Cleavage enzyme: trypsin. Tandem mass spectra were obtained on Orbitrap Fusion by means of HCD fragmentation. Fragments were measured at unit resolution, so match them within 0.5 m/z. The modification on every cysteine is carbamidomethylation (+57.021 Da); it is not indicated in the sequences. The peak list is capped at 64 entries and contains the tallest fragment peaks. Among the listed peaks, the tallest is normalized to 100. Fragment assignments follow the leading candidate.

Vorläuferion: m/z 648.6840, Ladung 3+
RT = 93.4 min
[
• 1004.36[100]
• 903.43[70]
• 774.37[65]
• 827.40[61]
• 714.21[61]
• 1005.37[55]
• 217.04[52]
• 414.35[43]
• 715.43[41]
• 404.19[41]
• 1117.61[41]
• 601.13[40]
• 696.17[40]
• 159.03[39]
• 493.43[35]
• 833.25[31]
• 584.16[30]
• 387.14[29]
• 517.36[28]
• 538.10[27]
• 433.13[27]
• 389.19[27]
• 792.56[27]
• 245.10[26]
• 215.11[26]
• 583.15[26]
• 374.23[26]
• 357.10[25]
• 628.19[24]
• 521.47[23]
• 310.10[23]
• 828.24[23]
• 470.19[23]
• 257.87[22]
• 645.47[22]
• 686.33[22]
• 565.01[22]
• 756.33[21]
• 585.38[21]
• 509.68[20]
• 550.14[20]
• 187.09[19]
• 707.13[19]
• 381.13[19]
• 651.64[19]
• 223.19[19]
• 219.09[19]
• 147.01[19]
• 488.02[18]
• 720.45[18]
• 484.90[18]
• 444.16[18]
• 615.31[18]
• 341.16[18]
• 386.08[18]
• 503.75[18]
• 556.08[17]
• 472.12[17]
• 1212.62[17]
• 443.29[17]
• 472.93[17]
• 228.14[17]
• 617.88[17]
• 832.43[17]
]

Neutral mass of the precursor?
1943.030 Da, obtained as 3 × (m/z − 1.00728).

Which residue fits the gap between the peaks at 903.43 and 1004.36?
The observed gap, 100.93, agrees with the residue mass of threonine (T), 101.05.

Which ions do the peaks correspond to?
y8 1004.36 | y7 903.43 | y6 774.37 | b8 827.40 | b7 or b13^2 714.21 | y8 isotope 1005.37 | a2 217.04 | b8^2 414.35 | y3 404.19 | y9 1117.61 | b6 601.13 | y3-NH3 387.14 | y4 517.36 | b2 245.10 | b3 374.23 | b10^2 521.47 | b8 isotope 828.24 | y5 645.47 | a7 686.33 | y6-H2O 756.33 | y1 147.01 | y3-H2O 386.08

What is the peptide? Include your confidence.
MLEIGGILLTEEQIQEK, 99%

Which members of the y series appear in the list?
y1, y3, y4, y5, y6, y7, y8 and y9.